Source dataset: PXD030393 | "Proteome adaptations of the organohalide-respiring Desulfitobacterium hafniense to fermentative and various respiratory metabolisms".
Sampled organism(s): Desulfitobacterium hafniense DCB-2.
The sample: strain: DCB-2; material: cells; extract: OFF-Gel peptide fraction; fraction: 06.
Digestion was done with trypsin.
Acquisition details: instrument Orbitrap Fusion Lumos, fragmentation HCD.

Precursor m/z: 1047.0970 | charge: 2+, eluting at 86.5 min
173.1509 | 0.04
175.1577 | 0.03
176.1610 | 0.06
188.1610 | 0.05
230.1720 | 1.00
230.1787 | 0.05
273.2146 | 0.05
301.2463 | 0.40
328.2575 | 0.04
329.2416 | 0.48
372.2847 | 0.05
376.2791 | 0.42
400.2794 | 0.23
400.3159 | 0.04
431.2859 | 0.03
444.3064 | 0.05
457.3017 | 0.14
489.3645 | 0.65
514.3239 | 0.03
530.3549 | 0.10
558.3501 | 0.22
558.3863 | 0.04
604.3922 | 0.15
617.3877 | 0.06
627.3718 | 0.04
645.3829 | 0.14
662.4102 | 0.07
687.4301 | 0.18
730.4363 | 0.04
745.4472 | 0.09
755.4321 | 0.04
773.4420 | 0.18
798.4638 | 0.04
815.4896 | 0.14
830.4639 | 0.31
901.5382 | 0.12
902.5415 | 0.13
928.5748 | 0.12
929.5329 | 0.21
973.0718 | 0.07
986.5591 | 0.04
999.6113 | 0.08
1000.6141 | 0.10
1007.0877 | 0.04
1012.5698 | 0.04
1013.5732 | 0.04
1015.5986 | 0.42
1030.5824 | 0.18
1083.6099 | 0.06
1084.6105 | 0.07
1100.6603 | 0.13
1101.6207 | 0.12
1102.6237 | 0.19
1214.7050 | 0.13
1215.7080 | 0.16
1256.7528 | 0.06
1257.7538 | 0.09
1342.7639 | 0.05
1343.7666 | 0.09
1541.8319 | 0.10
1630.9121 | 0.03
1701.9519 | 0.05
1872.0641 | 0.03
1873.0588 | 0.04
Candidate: [TMT6plex]-VAGTSQGVTALQM[Oxidation]DIK[TMT6plex]
P(correct): 99%
Modifications: a TMT 6/10/11-plex tag on the N-terminus, oxidation on M13 and a TMT 6/10/11-plex tag on K16
Precursor error: +9.1 ppm
Intensity explained: 78%
Cleavages seen: 15 of 15
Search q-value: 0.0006
Source protein: Polyribonucleotide nucleotidyltransferase (pnp, B8FR00)
Observed mass: 2092.179 Da
Fragment matches:
230.1720  whole tag
301.2463  a1
329.2416  b1
372.2847  a2
376.2791  y1
400.2794  b2
457.3017  b3
489.3645  y2
530.3549  a4
558.3501  b4
604.3922  y3
617.3877  a5
627.3718  b5-H2O
645.3829  b5
687.4301  y4-CH4SO
745.4472  a6
755.4321  b6-H2O
773.4420  b6
815.4896  y5-CH4SO
830.4639  b7
901.5382  a8
902.5415  a8 M+1
928.5748  y6-CH4SO
929.5329  b8
999.6113  y7-CH4SO
1012.5698  b9-H2O
1013.5732  b9-H2O M+1
1030.5824  b9
1083.6099  b10-H2O
1084.6105  b10-H2O M+1
1100.6603  y8-CH4SO
1101.6207  b10
1214.7050  b11
1215.7080  b11 M+1
1256.7528  y10-CH4SO
1257.7538  y10-CH4SO M+1
1342.7639  b12